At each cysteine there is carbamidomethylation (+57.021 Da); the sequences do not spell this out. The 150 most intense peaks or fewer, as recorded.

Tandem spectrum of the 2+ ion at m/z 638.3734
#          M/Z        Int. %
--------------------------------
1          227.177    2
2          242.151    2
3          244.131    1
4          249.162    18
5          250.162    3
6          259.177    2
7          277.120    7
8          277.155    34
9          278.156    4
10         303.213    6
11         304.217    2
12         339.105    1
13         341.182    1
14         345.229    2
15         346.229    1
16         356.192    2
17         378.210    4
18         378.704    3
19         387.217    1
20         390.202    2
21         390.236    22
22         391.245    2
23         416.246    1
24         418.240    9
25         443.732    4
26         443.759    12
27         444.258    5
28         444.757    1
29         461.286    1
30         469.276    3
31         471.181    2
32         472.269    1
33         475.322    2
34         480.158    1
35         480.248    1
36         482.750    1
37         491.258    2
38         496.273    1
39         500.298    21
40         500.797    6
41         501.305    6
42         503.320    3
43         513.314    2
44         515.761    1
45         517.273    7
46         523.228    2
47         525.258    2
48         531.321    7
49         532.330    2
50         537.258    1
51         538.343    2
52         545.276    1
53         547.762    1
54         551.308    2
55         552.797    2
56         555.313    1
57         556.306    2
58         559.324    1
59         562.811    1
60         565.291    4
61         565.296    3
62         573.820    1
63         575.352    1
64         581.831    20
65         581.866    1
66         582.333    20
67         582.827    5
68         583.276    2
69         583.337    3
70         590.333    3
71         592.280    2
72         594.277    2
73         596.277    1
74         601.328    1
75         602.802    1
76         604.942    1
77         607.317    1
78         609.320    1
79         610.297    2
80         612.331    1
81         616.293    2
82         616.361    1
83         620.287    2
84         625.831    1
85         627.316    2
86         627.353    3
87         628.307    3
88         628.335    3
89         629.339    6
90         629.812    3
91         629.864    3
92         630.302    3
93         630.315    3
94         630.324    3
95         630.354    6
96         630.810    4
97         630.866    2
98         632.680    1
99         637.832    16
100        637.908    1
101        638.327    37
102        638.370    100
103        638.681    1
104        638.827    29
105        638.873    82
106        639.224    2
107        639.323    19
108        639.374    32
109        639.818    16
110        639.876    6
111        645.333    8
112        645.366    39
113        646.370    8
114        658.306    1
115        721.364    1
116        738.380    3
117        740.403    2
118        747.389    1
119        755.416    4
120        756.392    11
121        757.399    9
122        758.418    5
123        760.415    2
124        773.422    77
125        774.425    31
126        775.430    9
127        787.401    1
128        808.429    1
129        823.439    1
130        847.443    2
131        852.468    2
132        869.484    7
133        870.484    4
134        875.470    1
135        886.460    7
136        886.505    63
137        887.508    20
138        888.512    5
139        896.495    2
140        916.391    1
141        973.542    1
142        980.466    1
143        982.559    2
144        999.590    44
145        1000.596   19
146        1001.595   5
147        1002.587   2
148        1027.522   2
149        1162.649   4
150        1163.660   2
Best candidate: LYIIQNIDRK (99%)
Calculated mass: 1274.7347 Da; Matched intensity: 71%; Neutral mass: 1274.732 Da; Order not fixed by the main ion series: R9-K10
Annotation:
638.37 parent^2
638.87 parent^2 iso1
773.42 y6
886.51 y7
999.59 y8
645.37 y5
277.16 b2
639.37 parent^2 iso2
774.43 y6 iso1
390.24 b3
500.30 y8^2
581.83 y9^2
887.51 y7 iso1
582.33 y9^2 iso1
1000.60 y8 iso1
249.16 a2
443.76 y7^2
756.39 y6-NH3
757.40 y6-NH3 iso1
418.24 y3
775.43 y6 iso2
646.37 y5 iso1
869.48 y7-NH3
531.32 y4
303.21 y2
639.88 parent^2 iso3
500.80 y8^2 iso1
444.26 y7^2 iso1
888.51 y7 iso2
1001.60 y8 iso2
378.21 y6-H2O^2
278.16 b2 iso1
755.42 y6-H2O
870.48 y7-NH3 iso1
1162.65 y9
378.70 y6-NH3^2
627.35 y5-H2O
628.34 y5-NH3
469.28 IIQN internal
629.86 parent-NH3^2
503.32 b4
1163.66 y9 iso1
356.19 IQN internal
304.22 y2 iso1
242.15 IQ internal
532.33 y4 iso1
556.31 b9-H2O^2
513.31 y4-H2O
982.56 y8-NH3
387.22 y6^2
973.54 b8
444.76 y7^2 iso2

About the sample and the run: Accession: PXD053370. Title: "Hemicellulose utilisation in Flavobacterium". The sample is from Flavobacterium sp. F52. Sample details: material: whole cells; medium: minimal A medium with glucose. Cleavage enzyme: trypsin. Data were collected on Orbitrap Fusion.